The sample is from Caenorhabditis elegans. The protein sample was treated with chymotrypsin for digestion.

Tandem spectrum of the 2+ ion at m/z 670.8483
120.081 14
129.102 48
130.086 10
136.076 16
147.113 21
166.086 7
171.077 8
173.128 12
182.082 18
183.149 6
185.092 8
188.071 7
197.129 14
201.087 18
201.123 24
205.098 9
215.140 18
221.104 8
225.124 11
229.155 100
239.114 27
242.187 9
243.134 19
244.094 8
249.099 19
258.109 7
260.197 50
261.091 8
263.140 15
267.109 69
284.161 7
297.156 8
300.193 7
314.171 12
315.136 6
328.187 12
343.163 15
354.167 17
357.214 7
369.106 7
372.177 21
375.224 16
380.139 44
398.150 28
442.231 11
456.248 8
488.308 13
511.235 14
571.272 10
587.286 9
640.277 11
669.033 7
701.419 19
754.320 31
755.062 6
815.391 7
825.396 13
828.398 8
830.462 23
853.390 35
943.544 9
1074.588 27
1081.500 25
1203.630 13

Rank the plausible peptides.
HEMIEGGVIDLK [99%]

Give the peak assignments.
267.11: b2 | 260.20: y2 | 129.10: y1-H2O | 380.14: b3-H2O | 853.39: b8 | 754.32: b7 | 398.15: b3 | 1074.59: y10 | 239.11: a2 | 1081.50: b10 | 830.46: y8 | 147.11: y1 | 249.10: b2-H2O | 701.42: y7 | 243.13: internal-IE | 215.14: internal-IE-CO | 375.22: y3 | 343.16: internal-EGGV | 511.24: b4 | 1203.63: y11 | 488.31: y4 | 825.40: a8 | 328.19: internal-VID | 640.28: b5 | 225.12: internal-IE-H2O | 130.09: y1-NH3 | 242.19: y2-H2O | 943.54: y9 | 244.09: internal-EGG | 261.09: internal-EM | 357.21: y3-H2O